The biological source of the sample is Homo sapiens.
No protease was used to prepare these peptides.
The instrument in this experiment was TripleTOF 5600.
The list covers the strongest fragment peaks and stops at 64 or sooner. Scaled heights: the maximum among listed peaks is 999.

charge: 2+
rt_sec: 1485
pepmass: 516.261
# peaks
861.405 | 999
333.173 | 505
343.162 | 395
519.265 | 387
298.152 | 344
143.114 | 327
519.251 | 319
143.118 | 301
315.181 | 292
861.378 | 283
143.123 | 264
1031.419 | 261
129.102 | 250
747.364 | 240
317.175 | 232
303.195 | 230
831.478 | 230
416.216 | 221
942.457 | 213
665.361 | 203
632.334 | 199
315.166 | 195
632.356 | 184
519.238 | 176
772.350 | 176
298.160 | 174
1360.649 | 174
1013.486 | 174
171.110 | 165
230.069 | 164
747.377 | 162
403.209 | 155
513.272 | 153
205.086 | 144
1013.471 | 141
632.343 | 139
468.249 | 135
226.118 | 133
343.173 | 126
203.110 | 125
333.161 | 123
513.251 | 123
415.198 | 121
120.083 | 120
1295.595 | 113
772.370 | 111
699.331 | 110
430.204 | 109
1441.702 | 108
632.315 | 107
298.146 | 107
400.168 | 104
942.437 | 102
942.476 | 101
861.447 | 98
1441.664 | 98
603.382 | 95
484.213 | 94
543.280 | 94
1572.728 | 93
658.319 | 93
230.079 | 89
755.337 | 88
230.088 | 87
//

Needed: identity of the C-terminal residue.
A, alanine.

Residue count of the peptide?
Its length is 9 residues.

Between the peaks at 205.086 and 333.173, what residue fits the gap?
Peak-to-peak difference 128.087; matches lysine (K), residue mass 128.095.

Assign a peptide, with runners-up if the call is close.
#1 GINDLWKDA (near certain)

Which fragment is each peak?
143.118 is a2 | 171.110 is b2 | 205.086 is y2 | 315.166 is y3-H2O | 333.173 is y3 | 343.162 is internal IND | 415.198 is internal DLW | 430.204 is internal WKD | 513.272 is b5 | 519.251 is y4 | 632.343 is y5 | 747.364 is y6 | 861.405 is y7 | 942.476 is b8

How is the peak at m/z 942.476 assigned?
What appears at m/z 942.476 is b8, namely the first 8 residues (GINDLWKD), charge 1+.

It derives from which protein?
Protein FAM234B (FAM234B, A2RU67), residues 549 to 557.

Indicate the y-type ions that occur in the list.
y2, y3, y4, y5, y6 and y7.